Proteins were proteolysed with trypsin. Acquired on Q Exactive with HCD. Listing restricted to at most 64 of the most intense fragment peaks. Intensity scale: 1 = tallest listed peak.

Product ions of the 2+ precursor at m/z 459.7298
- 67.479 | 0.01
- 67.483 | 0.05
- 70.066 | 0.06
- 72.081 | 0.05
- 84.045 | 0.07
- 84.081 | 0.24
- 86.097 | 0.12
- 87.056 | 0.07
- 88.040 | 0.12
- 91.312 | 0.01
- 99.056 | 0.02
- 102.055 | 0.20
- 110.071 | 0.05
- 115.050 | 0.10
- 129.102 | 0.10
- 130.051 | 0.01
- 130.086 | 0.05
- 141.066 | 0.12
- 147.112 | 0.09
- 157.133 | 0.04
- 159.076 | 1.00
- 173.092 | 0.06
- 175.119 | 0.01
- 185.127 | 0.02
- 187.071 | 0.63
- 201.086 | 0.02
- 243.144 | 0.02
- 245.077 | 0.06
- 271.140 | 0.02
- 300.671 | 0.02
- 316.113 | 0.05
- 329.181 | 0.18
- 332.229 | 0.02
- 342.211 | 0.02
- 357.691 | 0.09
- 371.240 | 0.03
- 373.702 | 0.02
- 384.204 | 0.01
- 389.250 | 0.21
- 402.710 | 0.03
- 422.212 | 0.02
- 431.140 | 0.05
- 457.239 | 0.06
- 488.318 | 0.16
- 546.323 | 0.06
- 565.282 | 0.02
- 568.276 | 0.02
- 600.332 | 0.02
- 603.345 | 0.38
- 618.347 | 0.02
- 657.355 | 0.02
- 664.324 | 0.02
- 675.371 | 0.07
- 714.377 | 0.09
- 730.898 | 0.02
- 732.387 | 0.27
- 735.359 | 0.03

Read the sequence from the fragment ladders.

The precursor sits at m/z 459.7298 with charge 2+, so the neutral mass is 917.445 Da.

y ladder from the C-terminus, baseline water + proton = 19.018:
y1 147.112: +128.094 = K
y? 389.250: +242.138 = maybe E + L/I, or K + N; order not shown
y? 488.318: +99.068 = V
y? 603.345: +115.027 = D
y? 732.387: +129.042 = E
How far from the last y ion to MH+? 186.07 = maybe W, or A + D, or E + G; order not shown

b ions: N-terminus first, starting mass one proton (1.007):
b? 187.071: +186.064 = maybe W, or A + D, or E + G; order not shown
b? 316.113: +129.042 = E
b? 431.140: +115.027 = D
Mass difference, last b ion to MH+ minus H2O: 469.30 = unidentified residues

From these steps alone: <186.064>EDV<242.138>K.

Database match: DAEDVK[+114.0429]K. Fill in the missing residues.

186.064: DA, 186.064 by calculation
242.138: K[+114.0429], 242.138 by calculation
The peptide's calculated mass is 917.445 Da.

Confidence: secure, 98%
Ion assignments:
* 72.08 = imm V
* 84.05 = imm E-H2O
* 84.08 = imm K-NH3
* 88.04 = a1
* 102.06 = imm E
* 129.10 = y1-H2O
* 130.09 = y1-NH3
* 147.11 = y1
* 159.08 = a2
* 173.09 = int AE-CO
* 187.07 = b2
* 201.09 = int AE
* 245.08 = int ED
* 316.11 = b3
* 342.21 = int VK[+114.0429]
* 357.69 = y5-H2O^2+
* 371.24 = y2-H2O
* 389.25 = y2
* 431.14 = b4
* 457.24 = int DVK[+114.0429]
* 488.32 = y3
* 603.35 = y4
* 714.38 = y5-H2O
* 732.39 = y5